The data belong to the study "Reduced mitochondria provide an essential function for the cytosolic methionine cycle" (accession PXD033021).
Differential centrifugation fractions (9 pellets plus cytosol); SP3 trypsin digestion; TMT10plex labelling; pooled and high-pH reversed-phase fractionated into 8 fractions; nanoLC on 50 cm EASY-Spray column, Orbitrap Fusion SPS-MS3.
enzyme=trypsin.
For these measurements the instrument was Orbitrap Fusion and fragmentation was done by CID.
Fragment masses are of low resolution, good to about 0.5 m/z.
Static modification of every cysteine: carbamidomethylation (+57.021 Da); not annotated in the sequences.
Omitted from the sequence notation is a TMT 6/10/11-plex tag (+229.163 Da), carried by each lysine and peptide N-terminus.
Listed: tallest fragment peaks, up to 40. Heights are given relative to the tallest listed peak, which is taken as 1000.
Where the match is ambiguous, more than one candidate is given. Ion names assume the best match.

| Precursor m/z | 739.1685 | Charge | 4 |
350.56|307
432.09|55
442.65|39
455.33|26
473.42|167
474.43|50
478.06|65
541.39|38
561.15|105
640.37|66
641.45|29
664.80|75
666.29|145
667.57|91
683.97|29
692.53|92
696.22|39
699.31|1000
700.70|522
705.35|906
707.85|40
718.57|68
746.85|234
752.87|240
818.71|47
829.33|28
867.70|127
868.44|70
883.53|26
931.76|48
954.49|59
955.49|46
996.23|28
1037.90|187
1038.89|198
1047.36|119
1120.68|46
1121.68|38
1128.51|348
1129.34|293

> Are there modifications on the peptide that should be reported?
No.

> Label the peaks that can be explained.
473.42 y2, 699.31 y4, 350.56 y4 2+, 667.57 y13 3+, 541.39 b3, 640.37 b4, 883.53 b6, 954.49 b7, 705.35 b9 2+, 867.70 b12 2+, 931.76 b13 2+, 996.23 b14 2+, 1128.51 b16 2+, 455.33 y2-H2O, 1037.90 b15-H2O 2+ or b15-NH3 2+, 474.43 y2 13C, 641.45 b4 13C, 955.49 b7 13C

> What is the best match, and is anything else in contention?
1) TPLVQDAPKPEVQETYPEPK, probability 99%

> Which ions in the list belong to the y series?
y2, y4 and y13.